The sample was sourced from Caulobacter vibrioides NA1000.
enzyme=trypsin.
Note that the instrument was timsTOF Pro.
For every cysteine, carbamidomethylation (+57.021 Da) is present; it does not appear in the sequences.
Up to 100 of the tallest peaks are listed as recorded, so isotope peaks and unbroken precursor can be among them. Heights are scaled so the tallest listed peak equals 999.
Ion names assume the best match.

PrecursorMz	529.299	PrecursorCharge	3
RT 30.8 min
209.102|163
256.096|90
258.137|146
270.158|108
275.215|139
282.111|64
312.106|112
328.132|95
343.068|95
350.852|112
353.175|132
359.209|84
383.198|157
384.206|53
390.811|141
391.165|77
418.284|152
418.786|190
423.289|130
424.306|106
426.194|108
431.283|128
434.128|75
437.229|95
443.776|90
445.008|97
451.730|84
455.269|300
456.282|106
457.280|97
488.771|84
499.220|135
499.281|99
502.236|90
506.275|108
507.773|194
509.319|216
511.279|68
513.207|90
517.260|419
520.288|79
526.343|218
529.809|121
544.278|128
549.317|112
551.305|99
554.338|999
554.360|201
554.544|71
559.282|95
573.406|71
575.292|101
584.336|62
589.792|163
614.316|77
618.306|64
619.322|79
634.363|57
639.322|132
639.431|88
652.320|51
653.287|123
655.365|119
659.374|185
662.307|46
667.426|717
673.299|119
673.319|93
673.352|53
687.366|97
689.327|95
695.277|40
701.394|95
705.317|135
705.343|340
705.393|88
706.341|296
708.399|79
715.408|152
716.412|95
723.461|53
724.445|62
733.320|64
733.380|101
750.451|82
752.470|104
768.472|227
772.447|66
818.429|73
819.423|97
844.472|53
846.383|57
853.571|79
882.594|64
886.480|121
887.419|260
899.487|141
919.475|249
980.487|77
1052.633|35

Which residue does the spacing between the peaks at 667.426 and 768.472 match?
The separation is 101.046, consistent with threonine (T) at residue mass 101.048.

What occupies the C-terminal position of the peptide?
Lysine (K)

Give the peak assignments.
y5 517.260
y6 618.306
y7 705.343
y7²⁺ 353.175
y8 818.429
y9 919.475
y15²⁺ 715.408
b5 455.269
b6 554.338
b7 667.426
b8 768.472
y9-NH3²⁺ 451.730
y10-H2O²⁺ 507.773
b8-H2O 750.451
a6 526.343
a7 639.431
y7 M+1 706.341

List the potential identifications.
RGAIGVITLSTPSGEK
ID confidence: 99%

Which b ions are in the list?
b5, b6, b7 and b8.